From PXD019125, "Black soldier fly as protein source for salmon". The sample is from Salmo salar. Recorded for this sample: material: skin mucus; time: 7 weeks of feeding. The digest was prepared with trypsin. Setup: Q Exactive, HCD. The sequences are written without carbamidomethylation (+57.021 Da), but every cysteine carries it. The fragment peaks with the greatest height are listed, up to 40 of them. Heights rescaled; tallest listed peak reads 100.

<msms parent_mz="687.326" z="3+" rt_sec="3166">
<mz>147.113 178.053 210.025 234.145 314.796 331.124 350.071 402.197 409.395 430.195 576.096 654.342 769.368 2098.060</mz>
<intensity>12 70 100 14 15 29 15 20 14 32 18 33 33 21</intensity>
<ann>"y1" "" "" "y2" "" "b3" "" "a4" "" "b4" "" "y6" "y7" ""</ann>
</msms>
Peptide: TDNVMILGDFNADGSYLSK
Conf.: strong, 90%
Modified residues: none | Elemental formula: C89H138N22O32S